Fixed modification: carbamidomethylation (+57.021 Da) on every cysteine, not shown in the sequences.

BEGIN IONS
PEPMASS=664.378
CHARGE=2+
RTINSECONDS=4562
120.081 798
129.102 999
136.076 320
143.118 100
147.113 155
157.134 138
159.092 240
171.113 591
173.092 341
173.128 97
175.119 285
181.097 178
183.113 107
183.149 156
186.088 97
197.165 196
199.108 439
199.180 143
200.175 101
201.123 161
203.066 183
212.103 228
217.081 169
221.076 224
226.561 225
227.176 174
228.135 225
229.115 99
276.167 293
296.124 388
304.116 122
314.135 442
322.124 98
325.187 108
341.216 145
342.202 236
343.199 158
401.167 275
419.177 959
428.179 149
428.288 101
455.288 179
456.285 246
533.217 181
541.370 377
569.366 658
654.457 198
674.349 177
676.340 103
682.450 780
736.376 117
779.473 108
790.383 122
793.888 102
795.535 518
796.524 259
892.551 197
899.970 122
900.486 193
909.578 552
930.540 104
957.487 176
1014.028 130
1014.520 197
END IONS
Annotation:
221.076: y2
322.124: y3
419.177: y4
533.217: y5
343.199: b3
456.285: b4
569.366: b5
682.450: b6
795.535: b7
909.578: b8
455.288: b8++
203.066: y2-H2O
304.116: y3-H2O
401.167: y4-H2O
325.187: b3-H2O
892.551: b8-NH3
200.175: a2
428.288: a4
541.370: a5
654.457: a6
296.124: internal PTD-H2O
314.135: internal PTD
341.216: internal IIN
342.202: internal DLI
428.179: internal NPTD
Sequence: KVDLIIINPTDS
Confidence in the match: 99%
Elemental formula: C59H102N14O20
Intensity explained: 46%
Cleavages seen: 8 of 11
Taxon: Fervidobacterium pennivorans
Measured neutral mass: 1326.741 Da
Termini: one end was not made by the enzyme
Order not fixed by the main ion series: K1-D3, D11-S12

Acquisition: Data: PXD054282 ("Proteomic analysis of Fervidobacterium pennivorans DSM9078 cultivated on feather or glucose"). The sample analysed here came from Fervidobacterium pennivorans DSM 9078. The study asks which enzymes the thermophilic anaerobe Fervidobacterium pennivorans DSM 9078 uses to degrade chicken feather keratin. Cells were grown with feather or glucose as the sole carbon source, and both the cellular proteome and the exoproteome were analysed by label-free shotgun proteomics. The sample: strain: DSM 9078; genome: CP003260. Proteins were digested with trypsin. The mass spectrometer was Orbitrap Exploris 480.